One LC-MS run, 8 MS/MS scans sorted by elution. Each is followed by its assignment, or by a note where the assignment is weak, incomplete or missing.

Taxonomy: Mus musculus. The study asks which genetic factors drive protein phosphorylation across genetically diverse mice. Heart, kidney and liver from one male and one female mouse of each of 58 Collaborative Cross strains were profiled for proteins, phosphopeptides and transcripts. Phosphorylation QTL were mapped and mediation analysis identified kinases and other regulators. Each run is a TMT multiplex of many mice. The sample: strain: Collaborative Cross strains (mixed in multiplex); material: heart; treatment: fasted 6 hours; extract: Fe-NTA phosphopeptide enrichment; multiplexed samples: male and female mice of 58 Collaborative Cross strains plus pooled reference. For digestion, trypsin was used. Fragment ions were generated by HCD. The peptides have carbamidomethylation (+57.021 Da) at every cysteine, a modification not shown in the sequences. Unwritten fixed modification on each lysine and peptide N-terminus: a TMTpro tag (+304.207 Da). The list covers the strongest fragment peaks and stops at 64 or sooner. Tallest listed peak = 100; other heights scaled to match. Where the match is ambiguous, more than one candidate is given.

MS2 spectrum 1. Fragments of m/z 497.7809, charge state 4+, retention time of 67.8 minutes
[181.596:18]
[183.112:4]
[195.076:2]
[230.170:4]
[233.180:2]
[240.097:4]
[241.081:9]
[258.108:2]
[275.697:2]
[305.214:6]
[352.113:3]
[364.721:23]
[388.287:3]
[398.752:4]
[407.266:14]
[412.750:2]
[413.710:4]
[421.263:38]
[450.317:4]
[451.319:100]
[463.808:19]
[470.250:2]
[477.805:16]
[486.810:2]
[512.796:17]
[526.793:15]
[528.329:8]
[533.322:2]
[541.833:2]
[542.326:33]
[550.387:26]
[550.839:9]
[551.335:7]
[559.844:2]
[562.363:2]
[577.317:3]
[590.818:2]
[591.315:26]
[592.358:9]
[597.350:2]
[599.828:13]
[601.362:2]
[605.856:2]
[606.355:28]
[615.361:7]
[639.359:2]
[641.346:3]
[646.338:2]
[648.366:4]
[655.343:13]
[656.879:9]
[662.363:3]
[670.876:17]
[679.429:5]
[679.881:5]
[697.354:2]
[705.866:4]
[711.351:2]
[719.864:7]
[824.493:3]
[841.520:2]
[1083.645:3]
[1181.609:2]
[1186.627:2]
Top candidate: RTPS[Phospho]LLEQEVK
Confidence: 0.95
Matched intensity: 63% | Protein's organism: Mus musculus | Residues the ladder does not order: R1-T2, P3-S4
Ion assignments: 240.097 internal-EQ-H2O; 258.108 internal-EQ; 275.697 y2++; 305.214 intact tag; 364.721 b4-H3PO4++; 413.710 b4++; 421.263 b5-H3PO4++; 451.319 y1; 470.250 b5++; 477.805 b6-H3PO4++; 526.793 b6++; 542.326 b7-H3PO4++; 550.387 y2; 562.363 b2; 591.315 b7++; 606.355 b8-H3PO4++; 646.338 b8-H2O++; 655.343 b8++; 670.876 b9-H3PO4++; 679.429 y3; 711.351 b9-NH3++; 719.864 b9++; 841.520 b5-H3PO4; 1083.645 b7-H3PO4

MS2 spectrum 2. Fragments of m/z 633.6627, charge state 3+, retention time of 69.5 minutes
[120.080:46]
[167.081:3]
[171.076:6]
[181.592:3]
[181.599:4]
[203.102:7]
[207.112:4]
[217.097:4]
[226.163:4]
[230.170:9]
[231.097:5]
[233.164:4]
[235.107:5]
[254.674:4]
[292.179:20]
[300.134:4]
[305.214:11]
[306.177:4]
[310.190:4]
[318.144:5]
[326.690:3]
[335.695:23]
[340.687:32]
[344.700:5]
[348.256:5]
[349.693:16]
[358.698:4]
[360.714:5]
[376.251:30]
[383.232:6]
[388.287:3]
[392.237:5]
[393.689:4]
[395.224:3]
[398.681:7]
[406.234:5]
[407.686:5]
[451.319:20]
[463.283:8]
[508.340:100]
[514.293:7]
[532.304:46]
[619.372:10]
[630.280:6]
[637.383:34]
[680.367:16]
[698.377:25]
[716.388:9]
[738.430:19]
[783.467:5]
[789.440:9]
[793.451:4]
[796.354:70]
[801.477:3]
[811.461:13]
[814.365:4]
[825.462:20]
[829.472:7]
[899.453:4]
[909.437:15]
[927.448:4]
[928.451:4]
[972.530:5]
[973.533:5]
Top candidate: ASS[Phospho]PSLFSTEGK
Confidence: 0.98
Matched intensity: 66% | Protein's organism: Mus musculus | Residues the ladder does not order: P4-S5
Ion assignments: 120.080 imm. F; 203.102 internal-TE-CO; 207.112 internal-FS-CO; 217.097 internal-FS-H2O; 226.163 y1++; 231.097 internal-TE; 235.107 internal-FS; 254.674 y2++; 305.214 intact tag; 310.190 y3-H2O++; 348.256 a1; 360.714 y4-H2O++; 376.251 b1; 451.319 y1; 463.283 b2; 508.340 y2; 532.304 b3-H3PO4; 619.372 y3-H2O; 630.280 b3; 637.383 y3; 716.388 b5-H3PO4; 738.430 y4; 796.354 b5-H2O; 814.365 b5; 825.462 y5; 829.472 b6-H3PO4; 899.453 a6; 909.437 b6-H2O; 927.448 b6; 928.451 b6 isotope; 972.530 y6; 973.533 y6 isotope

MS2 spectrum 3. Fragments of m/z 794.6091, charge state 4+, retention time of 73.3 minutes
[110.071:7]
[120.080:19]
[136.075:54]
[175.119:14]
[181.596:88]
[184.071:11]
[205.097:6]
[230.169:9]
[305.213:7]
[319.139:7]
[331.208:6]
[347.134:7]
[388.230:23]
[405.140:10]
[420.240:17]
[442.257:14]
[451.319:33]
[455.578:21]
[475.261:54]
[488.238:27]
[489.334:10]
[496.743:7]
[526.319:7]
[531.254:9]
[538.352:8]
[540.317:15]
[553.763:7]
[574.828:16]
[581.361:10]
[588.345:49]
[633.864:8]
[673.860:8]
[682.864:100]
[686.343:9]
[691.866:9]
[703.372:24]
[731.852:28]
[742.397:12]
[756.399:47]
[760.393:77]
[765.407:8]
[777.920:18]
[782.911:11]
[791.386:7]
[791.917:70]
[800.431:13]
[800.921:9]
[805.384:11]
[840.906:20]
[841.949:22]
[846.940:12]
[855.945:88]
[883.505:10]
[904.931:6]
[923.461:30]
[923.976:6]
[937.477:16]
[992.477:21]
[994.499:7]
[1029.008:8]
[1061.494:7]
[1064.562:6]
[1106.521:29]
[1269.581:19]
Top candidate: N[Deamidated]GLHRPVSTDFAQY[Phospho]NS[Phospho]YGDISGGVR
Confidence: 0.90
Matched intensity: 62% | Protein's organism: Mus musculus | Residues the ladder does not order: G2-R5, P6-V7, S8-D10, Q13-S16, G23-V24
Ion assignments: 110.071 imm. H; 120.080 imm. F; 136.075 imm. Y; 175.119 y1; 305.213 intact tag; 331.208 y3; 388.230 y4; 420.240 b1; 442.257 b5++; 475.261 y5; 496.743 y10-H3PO4++; 540.317 b7++; 553.763 y11-H3PO4++; 574.828 b8-H2O++; 588.345 y6; 682.864 b10-H2O++; 686.343 y7-NH3; 691.866 b10++; 703.372 y7; 756.399 b11-H2O++; 760.393 y8; 765.407 b11++; 791.917 b12-H2O++; 800.921 b12++; 855.945 b13-H2O++; 883.505 b5; 923.461 y9; 992.477 y10-H3PO4; 1106.521 y11-H3PO4

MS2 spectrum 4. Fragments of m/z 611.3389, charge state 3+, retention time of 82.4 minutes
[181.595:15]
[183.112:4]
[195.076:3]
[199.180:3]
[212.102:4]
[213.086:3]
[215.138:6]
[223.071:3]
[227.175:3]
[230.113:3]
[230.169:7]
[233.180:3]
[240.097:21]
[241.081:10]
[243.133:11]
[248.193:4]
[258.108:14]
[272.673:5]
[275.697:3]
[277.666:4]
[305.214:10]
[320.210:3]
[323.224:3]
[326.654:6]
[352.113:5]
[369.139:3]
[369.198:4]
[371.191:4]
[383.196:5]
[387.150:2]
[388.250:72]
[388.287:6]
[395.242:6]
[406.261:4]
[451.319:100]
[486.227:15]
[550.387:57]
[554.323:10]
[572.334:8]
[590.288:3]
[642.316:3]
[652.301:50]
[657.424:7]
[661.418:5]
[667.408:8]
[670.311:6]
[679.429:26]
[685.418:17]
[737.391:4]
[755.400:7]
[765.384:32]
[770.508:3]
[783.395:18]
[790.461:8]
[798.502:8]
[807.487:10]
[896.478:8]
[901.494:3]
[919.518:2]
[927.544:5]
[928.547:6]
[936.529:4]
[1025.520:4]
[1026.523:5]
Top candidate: T[Phospho]PSLLEQEVK
Confidence: 0.99
Matched intensity: 70% | Protein's organism: Mus musculus | Residues the ladder does not order: P2-S3
Ion assignments: 199.180 internal-LL-CO; 215.138 internal-LE-CO; 227.175 internal-LL; 230.113 internal-EQ-CO; 240.097 internal-EQ-H2O; 243.133 internal-LE; 258.108 internal-EQ; 275.697 y2++; 305.214 intact tag; 369.139 internal-EQE-H2O; 371.191 internal-LEQ; 387.150 internal-EQE; 395.242 y4-H2O++; 451.319 y1; 486.227 b1; 550.387 y2; 572.334 b3-H3PO4; 642.316 a3; 652.301 b3-H2O; 661.418 y3-H2O; 670.311 b3; 679.429 y3; 685.418 b4-H3PO4; 755.400 a4; 765.384 b4-H2O; 783.395 b4; 790.461 y4-NH3; 798.502 b5-H3PO4; 807.487 y4; 896.478 b5; 927.544 b6-H3PO4; 928.547 b6-H3PO4 isotope; 936.529 y5; 1025.520 b6; 1026.523 b6 isotope

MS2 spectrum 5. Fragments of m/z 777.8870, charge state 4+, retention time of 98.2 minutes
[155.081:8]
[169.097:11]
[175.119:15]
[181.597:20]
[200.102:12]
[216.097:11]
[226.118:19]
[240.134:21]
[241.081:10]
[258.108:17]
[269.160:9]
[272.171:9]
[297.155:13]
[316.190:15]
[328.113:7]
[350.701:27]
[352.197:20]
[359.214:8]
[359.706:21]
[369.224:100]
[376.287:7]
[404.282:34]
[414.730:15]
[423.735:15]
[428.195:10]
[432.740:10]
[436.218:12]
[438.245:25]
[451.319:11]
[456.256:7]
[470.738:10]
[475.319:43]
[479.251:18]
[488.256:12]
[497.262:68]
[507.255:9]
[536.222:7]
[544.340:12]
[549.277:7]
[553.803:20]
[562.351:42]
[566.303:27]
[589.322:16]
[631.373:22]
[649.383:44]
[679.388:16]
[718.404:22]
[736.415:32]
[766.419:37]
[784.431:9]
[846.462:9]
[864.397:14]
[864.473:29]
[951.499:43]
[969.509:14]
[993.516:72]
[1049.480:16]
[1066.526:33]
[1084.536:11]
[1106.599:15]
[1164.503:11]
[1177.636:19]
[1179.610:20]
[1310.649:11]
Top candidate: VASSSQELAQVGPAAMLN[Deamidated]GQS[Phospho]LQSPPR
Confidence: 0.90
Matched intensity: 70% | Protein's organism: Mus musculus | Residues the ladder does not order: Q10-L17, G19-Q20, S21-Q23
Ion assignments: 155.081 internal-GP; 169.097 internal-PA; 175.119 y1; 200.102 internal-AQ; 216.097 internal-SQ; 226.118 internal-GPA; 240.134 internal-PAA; 258.108 internal-QE; 272.171 y2; 297.155 internal-GPAA; 352.197 y3-NH3; 369.224 y3; 376.287 a1; 404.282 b1; 438.245 y4-H2O; 456.256 y4; 475.319 b2; 544.340 b3-H2O; 562.351 b3; 566.303 y5-H2O; 631.373 b4-H2O; 649.383 b4; 679.388 y6-H2O; 718.404 b5-H2O; 736.415 b5; 766.419 y7-H3PO4; 846.462 b6-H2O; 864.397 y7; 864.473 b6; 951.499 y9-H3PO4; 993.516 b7; 1049.480 y9; 1066.526 y10-H3PO4; 1106.599 b8; 1164.503 y10; 1177.636 b9; 1179.610 y11-H3PO4; 1310.649 y12-H3PO4

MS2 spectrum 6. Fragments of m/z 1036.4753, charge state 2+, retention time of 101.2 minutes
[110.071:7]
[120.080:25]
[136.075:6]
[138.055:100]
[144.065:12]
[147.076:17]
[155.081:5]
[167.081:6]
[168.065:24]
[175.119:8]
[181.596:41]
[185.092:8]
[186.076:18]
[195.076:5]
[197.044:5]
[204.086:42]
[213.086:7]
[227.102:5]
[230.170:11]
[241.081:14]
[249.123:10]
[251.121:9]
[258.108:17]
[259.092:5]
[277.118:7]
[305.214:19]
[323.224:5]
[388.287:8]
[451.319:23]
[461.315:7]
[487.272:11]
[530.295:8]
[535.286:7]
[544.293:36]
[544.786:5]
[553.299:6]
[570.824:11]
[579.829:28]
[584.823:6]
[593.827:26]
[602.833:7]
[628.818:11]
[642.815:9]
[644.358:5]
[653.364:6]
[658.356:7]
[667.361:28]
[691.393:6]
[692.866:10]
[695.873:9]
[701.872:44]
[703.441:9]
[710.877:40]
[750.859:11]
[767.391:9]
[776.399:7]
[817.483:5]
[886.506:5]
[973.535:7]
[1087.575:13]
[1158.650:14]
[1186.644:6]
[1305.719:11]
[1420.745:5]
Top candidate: RIEGGS[Phospho]SNVFSMFEQ
Confidence: 0.50
Next best: RIEGGSS[Phospho]NVFSMFEQ (0.50)
Ion assignments, taking the likeliest candidate: 120.080 imm. F; 147.076 y1; 258.108 y2-H2O; 259.092 y2-NH3; 305.214 intact tag; 461.315 b1; 487.272 b7-H3PO4++; 544.293 b8-H3PO4++; 593.827 b9-H3PO4++; 642.815 b9++; 667.361 b10-H3PO4++; 703.441 b3; 710.877 b11-H3PO4++; 750.859 b11-H2O++; 776.399 b12-H3PO4++; 817.483 b5; 886.506 b6-H3PO4; 973.535 b7-H3PO4; 1087.575 b8-H3PO4; 1186.644 b9-H3PO4; 1420.745 b11-H3PO4

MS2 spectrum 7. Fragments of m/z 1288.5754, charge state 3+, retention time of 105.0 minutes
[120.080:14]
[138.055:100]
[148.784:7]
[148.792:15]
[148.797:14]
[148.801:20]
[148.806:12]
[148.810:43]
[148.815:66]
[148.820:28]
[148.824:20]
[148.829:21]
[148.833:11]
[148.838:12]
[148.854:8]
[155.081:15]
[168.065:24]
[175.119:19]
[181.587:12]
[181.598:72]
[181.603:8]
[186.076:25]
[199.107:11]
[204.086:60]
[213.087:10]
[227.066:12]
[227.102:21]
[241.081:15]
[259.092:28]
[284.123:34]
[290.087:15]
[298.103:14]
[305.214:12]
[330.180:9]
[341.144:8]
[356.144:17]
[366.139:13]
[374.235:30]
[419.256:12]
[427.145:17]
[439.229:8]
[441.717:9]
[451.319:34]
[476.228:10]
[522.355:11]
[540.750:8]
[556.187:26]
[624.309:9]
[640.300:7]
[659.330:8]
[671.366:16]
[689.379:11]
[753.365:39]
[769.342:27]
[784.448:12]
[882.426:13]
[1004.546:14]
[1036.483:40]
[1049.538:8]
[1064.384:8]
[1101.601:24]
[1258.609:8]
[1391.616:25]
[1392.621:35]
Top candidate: S[Phospho]PAELSEEELFLSADEGPGEPEEPADWQTYR via the M+1 peak
Confidence: 0.90
Matched intensity: 21% | Protein's organism: Mus musculus | Residues the ladder does not order: S1-A3, S6-E20, P21-E23, P24-D26, W27-Q28, T29-Y30
Ion assignments: 120.080 imm. F; 175.119 y1; 305.214 intact tag; 439.229 y3; 640.300 b3; 671.366 b4-H3PO4; 753.365 y5; 769.342 b4; 784.448 b5-H3PO4; 882.426 b5; 1036.483 y8; 1258.609 b9-H3PO4; 1391.616 y11; 1392.621 y11 isotope

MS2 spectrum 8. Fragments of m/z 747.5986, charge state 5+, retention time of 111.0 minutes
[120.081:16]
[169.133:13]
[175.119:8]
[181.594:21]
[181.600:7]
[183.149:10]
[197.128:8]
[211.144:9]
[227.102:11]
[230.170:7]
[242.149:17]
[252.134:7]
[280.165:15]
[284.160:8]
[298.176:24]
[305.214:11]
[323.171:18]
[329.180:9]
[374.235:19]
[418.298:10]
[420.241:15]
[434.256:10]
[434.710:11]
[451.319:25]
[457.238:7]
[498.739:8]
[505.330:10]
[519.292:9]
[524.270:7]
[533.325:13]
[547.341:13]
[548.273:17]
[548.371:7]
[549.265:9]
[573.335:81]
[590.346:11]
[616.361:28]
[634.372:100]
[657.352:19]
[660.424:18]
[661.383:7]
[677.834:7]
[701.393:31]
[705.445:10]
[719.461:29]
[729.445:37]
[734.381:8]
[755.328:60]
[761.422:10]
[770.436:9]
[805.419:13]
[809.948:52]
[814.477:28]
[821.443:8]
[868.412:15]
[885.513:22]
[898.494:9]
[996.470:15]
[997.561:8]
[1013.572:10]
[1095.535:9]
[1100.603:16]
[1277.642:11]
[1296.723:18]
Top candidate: S[Phospho]PGELQVLSPLSPLSPEPPGAPVSQALQPTSLR
Confidence: 0.90
Matched intensity: 50% | Protein's organism: Mus musculus | Termini: one end was not made by the enzyme | Residues the ladder does not order: S1-E4, L8-E17, P19-A21, P22-V23, P29-L32
Ion assignments: 175.119 y1; 252.134 internal-PPG; 280.165 internal-LSP-H2O; 284.160 internal-PVS; 298.176 internal-LSP; 305.214 intact tag; 323.171 internal-PPGA; 434.256 y8-H2O++; 519.292 internal-PPGAPV; 524.270 internal-PLSPE; 549.265 internal-PEPPGA; 573.335 y5; 657.352 b4-H3PO4; 701.393 y6; 755.328 b4; 761.422 y15++; 770.436 b5-H3PO4; 809.948 y16++; 814.477 y7; 868.412 b5; 885.513 y8; 898.494 b6-H3PO4; 996.470 b6; 997.561 b7-H3PO4; 1013.572 y9; 1095.535 b7; 1100.603 y10; 1277.642 b9-H2O; 1296.723 y12